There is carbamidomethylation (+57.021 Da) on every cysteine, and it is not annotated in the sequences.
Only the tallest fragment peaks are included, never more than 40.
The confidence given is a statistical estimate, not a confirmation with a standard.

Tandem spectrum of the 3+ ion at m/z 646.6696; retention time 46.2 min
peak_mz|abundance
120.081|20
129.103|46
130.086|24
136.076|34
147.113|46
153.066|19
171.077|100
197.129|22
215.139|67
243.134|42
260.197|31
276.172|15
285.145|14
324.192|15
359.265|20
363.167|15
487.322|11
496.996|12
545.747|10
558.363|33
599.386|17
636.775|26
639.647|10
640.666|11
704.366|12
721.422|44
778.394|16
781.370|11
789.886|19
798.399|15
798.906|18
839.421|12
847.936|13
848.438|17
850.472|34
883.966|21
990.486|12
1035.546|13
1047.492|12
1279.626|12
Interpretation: (+42.01)-ELVFKEDGQEYAQVIK (very strong)
Mods: acetylation on the N-terminus
Calculated mass: 1936.9782 Da
Explained intensity: 50%
Bond coverage: 12 of 15
Interpreted peaks: y1-H2O (129.10), y1 (147.11), y6 (721.42), y7 (850.47), imm(Y) (136.08), y5 (558.36), y2 (260.20), y1-NH3 (130.09), y15^2 (883.97), y3 (359.27), imm(F) (120.08), YAQ internal (363.17), FK internal (276.17), b2 (285.15), y9 (1035.55), y11 (1279.63), y12^2 (704.37), b13-H2O^2 (781.37), prec-H2O^3 (640.67), y4 (487.32)

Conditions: The material is from Homo sapiens. Protein cleavage by trypsin. Ion dissociation was performed by HCD.